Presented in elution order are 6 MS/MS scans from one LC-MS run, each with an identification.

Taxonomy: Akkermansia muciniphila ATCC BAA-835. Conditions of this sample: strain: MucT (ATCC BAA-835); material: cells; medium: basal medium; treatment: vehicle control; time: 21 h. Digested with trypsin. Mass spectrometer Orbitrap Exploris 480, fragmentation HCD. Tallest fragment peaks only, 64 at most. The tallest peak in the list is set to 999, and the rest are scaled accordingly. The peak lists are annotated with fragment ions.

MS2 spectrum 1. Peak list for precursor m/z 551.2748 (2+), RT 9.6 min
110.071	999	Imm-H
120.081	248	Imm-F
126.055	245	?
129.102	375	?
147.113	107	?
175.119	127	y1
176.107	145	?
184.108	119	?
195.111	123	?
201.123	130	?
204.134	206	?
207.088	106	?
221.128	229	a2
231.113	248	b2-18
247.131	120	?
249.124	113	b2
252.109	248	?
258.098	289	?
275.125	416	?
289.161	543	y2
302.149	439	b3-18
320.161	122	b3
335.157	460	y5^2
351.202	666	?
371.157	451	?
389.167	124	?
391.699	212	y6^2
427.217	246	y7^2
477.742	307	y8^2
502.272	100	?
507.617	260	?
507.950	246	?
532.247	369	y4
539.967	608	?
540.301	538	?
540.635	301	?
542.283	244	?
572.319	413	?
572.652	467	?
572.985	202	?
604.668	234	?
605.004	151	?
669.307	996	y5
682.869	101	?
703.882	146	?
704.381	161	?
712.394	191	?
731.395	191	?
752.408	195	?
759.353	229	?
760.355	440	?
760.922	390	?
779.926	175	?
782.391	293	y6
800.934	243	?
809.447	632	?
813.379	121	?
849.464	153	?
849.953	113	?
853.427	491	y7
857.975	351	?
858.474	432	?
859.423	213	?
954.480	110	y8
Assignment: FTAIHQDNR
Probability: 99%

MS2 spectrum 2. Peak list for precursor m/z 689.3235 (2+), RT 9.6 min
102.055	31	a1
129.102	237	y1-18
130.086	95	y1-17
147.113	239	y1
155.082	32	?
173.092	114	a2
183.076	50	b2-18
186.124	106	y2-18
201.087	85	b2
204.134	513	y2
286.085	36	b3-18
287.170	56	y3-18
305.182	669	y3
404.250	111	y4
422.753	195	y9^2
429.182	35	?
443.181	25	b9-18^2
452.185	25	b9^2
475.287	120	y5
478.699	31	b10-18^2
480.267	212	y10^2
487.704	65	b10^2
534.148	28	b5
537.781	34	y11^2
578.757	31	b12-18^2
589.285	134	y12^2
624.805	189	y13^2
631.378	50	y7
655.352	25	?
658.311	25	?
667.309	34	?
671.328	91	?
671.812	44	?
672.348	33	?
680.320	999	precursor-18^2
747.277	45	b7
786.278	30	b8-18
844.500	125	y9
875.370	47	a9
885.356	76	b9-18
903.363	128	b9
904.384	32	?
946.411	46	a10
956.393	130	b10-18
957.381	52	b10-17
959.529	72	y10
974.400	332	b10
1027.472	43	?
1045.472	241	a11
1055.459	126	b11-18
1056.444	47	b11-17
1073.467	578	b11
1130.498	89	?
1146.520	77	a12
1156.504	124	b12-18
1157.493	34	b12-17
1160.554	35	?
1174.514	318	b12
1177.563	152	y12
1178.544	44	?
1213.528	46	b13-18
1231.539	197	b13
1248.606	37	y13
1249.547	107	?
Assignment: EACDDGRGVAVTGK
Probability: 99%

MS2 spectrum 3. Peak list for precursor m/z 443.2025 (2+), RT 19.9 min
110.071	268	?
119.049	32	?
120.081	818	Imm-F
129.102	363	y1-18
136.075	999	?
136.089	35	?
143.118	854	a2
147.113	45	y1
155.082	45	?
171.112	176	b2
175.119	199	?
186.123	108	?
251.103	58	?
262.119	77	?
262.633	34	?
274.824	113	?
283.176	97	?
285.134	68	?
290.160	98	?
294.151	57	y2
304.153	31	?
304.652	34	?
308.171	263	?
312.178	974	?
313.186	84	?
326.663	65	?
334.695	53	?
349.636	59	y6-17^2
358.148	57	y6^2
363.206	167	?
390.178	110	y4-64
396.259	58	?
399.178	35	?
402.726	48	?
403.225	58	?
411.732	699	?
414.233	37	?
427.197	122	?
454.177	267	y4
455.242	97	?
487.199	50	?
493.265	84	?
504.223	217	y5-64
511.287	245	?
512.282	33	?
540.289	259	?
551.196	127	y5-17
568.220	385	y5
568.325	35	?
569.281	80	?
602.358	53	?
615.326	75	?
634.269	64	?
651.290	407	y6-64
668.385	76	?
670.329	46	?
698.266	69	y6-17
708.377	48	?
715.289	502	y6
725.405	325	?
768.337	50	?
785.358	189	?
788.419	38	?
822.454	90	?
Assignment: GLFNGCM[Oxidation]K
Probability: 99%
Looks chimeric with: GLHFNTDYPGKLDHR (4+, m/z 443.22): 175.119: y1 | 308.171: b3 | 312.178: y2 | 455.242: b4 | 540.289: y4 | 569.281: b5 | 668.385: y5 | 670.329: b6 | 725.405: y6 | 785.358: b7 | 822.454: y7

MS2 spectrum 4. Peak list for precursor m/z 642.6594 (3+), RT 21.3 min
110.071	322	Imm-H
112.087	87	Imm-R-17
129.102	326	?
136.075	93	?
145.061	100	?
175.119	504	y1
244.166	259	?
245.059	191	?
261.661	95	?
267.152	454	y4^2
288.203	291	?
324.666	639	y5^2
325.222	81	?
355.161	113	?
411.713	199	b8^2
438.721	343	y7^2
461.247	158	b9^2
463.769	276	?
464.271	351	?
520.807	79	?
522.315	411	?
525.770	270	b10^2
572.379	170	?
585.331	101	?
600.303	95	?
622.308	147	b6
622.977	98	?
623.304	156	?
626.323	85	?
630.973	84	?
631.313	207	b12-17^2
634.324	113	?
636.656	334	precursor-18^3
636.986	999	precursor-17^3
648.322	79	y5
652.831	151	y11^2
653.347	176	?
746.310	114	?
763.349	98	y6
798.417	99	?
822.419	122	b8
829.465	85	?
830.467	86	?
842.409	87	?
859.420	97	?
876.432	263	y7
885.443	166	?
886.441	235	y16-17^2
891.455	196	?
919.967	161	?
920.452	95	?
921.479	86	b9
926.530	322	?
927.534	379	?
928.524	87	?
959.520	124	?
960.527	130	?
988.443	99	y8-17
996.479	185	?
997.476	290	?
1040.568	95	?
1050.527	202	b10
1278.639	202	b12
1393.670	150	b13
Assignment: HGVRGDVTVELDDCVRR
Probability: 99%

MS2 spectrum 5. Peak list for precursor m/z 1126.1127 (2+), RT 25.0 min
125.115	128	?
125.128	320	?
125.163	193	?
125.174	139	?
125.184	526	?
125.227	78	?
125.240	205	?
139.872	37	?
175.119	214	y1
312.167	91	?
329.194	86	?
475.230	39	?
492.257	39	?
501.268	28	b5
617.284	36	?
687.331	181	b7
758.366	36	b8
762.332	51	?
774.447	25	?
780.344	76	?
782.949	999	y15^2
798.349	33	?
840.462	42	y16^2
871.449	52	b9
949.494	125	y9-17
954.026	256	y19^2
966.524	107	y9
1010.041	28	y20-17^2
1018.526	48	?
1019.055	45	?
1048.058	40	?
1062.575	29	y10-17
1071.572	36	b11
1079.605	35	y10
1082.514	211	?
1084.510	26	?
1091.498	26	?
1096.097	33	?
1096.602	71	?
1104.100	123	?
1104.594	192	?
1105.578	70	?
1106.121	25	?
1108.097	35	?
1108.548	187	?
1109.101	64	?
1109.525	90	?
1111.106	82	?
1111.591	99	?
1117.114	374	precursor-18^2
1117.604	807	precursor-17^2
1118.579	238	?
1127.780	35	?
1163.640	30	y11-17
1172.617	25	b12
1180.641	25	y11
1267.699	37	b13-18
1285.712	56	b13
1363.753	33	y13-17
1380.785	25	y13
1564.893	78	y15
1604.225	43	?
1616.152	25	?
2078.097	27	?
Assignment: SKEGVADALSLTIPTGSGVHRR
Probability: 90%

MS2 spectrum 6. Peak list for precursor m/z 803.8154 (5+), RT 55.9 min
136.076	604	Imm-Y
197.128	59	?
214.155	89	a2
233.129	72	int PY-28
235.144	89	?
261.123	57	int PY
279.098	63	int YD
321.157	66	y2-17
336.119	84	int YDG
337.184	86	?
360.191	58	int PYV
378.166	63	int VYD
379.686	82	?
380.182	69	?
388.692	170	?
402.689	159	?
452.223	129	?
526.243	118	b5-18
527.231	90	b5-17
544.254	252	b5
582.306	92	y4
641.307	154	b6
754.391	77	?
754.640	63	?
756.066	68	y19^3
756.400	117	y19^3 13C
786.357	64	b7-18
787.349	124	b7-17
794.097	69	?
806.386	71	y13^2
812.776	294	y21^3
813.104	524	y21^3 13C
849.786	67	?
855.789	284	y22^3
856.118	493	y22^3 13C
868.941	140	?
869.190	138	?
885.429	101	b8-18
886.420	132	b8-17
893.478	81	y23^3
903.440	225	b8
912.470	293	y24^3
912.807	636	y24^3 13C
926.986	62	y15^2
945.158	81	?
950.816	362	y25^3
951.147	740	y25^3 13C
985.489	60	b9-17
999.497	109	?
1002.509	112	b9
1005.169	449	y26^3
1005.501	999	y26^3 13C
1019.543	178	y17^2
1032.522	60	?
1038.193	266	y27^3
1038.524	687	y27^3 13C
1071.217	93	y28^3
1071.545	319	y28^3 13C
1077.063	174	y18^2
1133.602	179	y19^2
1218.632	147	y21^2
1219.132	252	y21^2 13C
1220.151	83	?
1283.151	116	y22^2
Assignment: QLGMNPYVVYDGLEGLIDGKIKEATRELTNDMIYR
Probability: 90%